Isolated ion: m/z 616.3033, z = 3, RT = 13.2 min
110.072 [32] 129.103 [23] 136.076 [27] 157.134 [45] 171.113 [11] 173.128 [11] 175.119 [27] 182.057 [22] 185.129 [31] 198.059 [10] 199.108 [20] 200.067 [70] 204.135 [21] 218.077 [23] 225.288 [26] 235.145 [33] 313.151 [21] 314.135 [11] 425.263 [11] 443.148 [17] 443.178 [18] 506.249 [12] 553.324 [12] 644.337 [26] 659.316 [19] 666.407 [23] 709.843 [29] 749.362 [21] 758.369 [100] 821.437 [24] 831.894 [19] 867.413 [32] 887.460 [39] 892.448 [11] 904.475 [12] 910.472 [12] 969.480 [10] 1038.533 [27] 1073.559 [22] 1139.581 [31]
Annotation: y1 at 175.119, y3 at 425.263, y4 at 553.324, y5 at 666.407, y7 at 910.472, y8 at 1038.533, y9 at 1139.581, y13^2+ at 831.894, y14^2+ at 867.413, b2 at 185.129, y12-H2O^2+ at 758.369, a2 at 157.134, immonium H at 110.072
Assignment: IAEQEHTQEDLQHLR
Est. probability: 99%
Runners-up: n/a
Modifications: none; Molecular formula: C77H123N25O28; Calculated mass: 1845.8969 Da; Mass error: -4.8 ppm; Intensity explained: 41%; Backbone bonds with an ion: 9 of 14; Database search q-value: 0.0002; Source protein: Microtubule-actin cross-linking factor 1, isoforms 1/2/3/4 (Macf1, Q9QXZ0); Residues: 1091-1105; Species: Mus musculus; Residues the ladder does not order: E3-H6, E9-D10, H13-L14

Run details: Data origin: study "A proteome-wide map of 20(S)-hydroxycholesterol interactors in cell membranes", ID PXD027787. The material is from Mus musculus. Experimental condition: strain: NIH3T3; material: cell lysate; extract: biotinylated 20(S)-hydroxycholesterol probe pulldown. Proteolytic enzyme: trypsin. Fragmentation = HCD.